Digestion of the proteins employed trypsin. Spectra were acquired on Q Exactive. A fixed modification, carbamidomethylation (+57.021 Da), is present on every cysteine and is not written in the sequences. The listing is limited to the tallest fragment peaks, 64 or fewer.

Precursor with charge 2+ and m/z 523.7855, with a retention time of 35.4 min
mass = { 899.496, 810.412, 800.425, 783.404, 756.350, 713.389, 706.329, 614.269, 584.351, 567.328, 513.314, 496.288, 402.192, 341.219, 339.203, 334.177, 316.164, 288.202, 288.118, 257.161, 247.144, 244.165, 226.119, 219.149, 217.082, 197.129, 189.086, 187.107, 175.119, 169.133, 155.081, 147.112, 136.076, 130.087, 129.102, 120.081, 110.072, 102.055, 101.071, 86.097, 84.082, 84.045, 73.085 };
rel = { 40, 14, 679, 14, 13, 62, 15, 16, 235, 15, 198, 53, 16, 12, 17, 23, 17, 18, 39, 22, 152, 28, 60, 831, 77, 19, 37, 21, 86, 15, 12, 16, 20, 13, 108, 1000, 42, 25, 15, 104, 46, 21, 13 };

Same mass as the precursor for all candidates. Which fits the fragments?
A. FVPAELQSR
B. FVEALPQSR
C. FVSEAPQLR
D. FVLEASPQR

(C)
Matching the b and y ions to the spectrum gives 4 for A, 4 for B, 10 for C and 4 for D.

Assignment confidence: 99%
Peak annotations:
ion	m/z
Imm-E-H2O	84.045
Imm-L/I	86.097
Imm-Q	101.071
Imm-E	102.055
Imm-F	120.081
y1	175.119
internal VS	187.107
internal SE-CO	189.086
internal SE	217.082
a2	219.149
internal PQ	226.119
b2	247.144
y4^2+	257.161
internal SEA	288.118
y2	288.202
b3-H2O	316.164
b3	334.177
internal PQL	339.203
y4-NH3	496.288
y4	513.314
y5-NH3	567.328
y5	584.351
y6	713.389
y7-NH3	783.404
y7	800.425
y8	899.496